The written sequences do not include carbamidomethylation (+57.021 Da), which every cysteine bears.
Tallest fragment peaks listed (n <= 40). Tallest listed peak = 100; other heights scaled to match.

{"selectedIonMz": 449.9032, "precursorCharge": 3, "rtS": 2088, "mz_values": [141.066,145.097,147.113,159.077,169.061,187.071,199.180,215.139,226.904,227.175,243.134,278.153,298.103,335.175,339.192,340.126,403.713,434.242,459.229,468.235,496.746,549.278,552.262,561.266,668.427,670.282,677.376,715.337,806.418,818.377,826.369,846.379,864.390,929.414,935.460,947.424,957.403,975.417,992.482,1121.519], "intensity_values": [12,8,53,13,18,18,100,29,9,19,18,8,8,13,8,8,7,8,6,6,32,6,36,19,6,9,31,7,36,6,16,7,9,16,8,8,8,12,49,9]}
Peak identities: 147.113 y(1); 159.077 internal EG-CO; 169.061 internal EG-H2O; 187.071 internal EG; 199.180 a(2); 215.139 internal LE-CO; 227.175 b(2); 243.134 internal LE; 278.153 y(2); 335.175 y(3); 339.192 y(6)++; 403.713 y(7)++; 434.242 y(4); 459.229 y(8)-H2O++; 468.235 y(8)++; 496.746 y(9)++; 552.262 y(10)-H2O++; 561.266 y(10)++; 677.376 y(6); 806.418 y(7); 935.460 y(8); 992.482 y(9); 1121.519 y(10)
Best candidate: LLEGEESRVGMK - firm, 99%
Share of listed intensity explained: 78%
Backbone bonds with an ion: 9 of 11
Order not fixed by the main ion series: S7-R8

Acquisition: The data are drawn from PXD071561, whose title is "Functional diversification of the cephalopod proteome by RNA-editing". Source species: Doryteuthis pealeii. Multi-protease digestion; acetyl-lysine, ADP-ribosylation remnant (snake venom phosphodiesterase) and ubiquitin remnant enrichments with matching abundance runs; LC-MS/MS on an Orbitrap Exploris 480. Digestion enzyme: trypsin. Mass spectrometer: Orbitrap Exploris 480. Fragmentation method: HCD.